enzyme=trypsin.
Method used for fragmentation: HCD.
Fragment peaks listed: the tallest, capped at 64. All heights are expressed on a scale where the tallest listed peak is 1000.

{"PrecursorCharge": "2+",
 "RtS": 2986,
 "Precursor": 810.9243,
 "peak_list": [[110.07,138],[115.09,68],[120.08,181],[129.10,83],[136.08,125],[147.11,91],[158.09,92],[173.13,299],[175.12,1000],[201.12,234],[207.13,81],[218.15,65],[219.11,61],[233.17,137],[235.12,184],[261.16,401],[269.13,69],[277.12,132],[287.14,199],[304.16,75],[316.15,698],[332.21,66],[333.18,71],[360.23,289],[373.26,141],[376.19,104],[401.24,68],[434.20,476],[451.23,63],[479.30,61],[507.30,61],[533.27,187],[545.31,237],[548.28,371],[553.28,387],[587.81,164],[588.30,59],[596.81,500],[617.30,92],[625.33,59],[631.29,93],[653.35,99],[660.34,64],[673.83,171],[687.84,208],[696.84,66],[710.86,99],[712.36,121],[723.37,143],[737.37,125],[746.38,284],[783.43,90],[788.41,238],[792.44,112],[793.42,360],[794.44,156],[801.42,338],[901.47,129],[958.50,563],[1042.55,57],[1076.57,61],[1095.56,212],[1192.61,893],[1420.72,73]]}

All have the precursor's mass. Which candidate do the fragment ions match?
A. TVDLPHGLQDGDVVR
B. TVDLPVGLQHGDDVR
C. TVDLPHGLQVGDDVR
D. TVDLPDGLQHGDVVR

Candidate A, TVDLPHGLQDGDVVR. Matched b and y fragment ions: 15 for A, 10 for B, 13 for C and 12 for D.

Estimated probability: 0.99
Matched peaks:
- immonium H, 110.07
- y1-NH3, 158.09
- a2, 173.13
- y1, 175.12
- b2, 201.12
- internal PH-CO, 207.13
- internal PH, 235.12
- b3, 316.15
- y3, 373.26
- y5, 545.31
- y10++, 548.28
- y11-H2O++, 587.81
- y11-NH3++, 588.30
- y11++, 596.81
- y12++, 653.35
- y6, 660.34
- y13++, 710.86
- y8, 901.47
- y9, 958.50
- y10, 1095.56
- y11, 1192.61
- y13, 1420.72